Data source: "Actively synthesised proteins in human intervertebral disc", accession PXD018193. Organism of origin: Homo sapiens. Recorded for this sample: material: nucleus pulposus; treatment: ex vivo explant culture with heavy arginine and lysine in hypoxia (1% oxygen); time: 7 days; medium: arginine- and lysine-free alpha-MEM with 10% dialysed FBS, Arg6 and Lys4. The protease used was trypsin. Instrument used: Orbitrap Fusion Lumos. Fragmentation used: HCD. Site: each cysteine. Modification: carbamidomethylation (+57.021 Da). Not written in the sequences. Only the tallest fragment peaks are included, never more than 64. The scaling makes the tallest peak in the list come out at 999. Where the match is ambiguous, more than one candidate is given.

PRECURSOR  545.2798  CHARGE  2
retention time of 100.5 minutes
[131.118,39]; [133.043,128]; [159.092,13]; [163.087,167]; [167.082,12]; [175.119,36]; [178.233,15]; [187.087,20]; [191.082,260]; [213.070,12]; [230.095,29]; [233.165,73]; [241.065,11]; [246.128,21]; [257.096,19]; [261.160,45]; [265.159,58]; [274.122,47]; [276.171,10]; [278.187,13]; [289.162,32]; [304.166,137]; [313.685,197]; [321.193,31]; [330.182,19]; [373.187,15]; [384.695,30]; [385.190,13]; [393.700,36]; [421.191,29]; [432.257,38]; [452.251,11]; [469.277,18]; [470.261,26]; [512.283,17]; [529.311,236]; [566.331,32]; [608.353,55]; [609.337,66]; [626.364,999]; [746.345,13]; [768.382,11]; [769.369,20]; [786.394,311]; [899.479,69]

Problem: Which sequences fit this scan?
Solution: (carb)-FLCPPGSLR
Probability correct: 0.85
Other candidates: anything else, probability 0.15

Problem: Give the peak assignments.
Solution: 626.364 = y6; 786.394 = y7; 191.082 = b1; 529.311 = y5; 313.685 = y6 2+; 163.087 = a1; 304.166 = b2; 133.043 = imm C(cam); 899.479 = y8; 609.337 = y6-NH3; 265.159 = y5 2+; 608.353 = y6-H2O; 274.122 = internal-LC; 432.257 = y4; 393.700 = y7 2+; 175.119 = y1; 384.695 = y7-H2O 2+; 246.128 = internal-LC-CO; 769.369 = y7-NH3; 512.283 = y5-NH3; 385.190 = y7-NH3 2+; 768.382 = y7-H2O; 452.251 = internal-PPGSL; 276.171 = a2